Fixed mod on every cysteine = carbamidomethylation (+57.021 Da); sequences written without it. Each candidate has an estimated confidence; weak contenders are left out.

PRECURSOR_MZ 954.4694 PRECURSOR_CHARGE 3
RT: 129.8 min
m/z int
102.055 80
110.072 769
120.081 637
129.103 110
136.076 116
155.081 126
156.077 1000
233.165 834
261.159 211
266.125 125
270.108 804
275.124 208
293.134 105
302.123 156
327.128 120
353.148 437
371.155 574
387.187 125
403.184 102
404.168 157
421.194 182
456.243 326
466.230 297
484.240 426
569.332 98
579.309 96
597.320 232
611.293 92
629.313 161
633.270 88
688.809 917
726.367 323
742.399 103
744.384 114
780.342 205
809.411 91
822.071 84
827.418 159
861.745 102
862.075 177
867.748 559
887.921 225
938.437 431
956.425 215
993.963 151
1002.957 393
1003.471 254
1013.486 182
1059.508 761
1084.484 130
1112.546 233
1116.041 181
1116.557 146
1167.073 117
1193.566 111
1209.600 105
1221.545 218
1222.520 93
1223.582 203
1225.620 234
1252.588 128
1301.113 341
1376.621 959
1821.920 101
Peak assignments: y1 +H = 156.077 | y2 +H = 293.134 | y3 +Q = 421.194 | y5 +PD = 633.270 | y6 +F = 780.342 | y11 = 1376.621 | y11++ = 688.809 | y15++ = 887.921 | y16++ +T = 938.437 | y17++ +E = 1002.957 | y18++ +L = 1059.508 | y19++ +I = 1116.041 | y22++ +GDT = 1252.588 | y23++ +P = 1301.113 | y23+++ = 867.748 | b2 +IF = 261.159 | b7 = 744.384 | y2-H2O = 275.124 | y3-H2O = 403.184 | y3-NH3 = 404.168 | y17-H2O++ = 993.963 | b7-H2O = 726.367 | a2 = 233.165 | int. PG = 155.081 | int. QH = 266.125 | int. PGD = 270.108 | int. PGDT = 371.155 | int. GDTI = 387.187 | int. PGDTI = 484.240 | int. PGDTIL = 597.320 | imm E = 102.055 | imm H = 110.072 | imm F = 120.081
Call: IFPGDTILETGEVIPPMRDFPDQHH, high
Modified residues: none
Chemical formula: C129H193N33O39S
Calculated monoisotopic mass: 2860.3854 Da
Explained intensity: 71%
Cleavages seen: 13 of 24
Organism: Mus musculus
Order not shown by the fragments: I1-F2, G4-T6, G11-I14, P15-D19, P21-D22

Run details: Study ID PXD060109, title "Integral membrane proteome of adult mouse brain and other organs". Sample organism: Mus musculus. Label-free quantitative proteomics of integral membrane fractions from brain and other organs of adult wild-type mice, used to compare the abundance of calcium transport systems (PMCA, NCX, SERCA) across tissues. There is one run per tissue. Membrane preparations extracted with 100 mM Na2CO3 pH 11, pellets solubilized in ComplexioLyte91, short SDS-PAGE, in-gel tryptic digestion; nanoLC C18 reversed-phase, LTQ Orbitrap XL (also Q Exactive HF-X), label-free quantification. The sample: genotype: wild type; material: heart; extract: integral membrane fraction (carbonate-extracted); time: adult. The enzyme used for digestion was trypsin.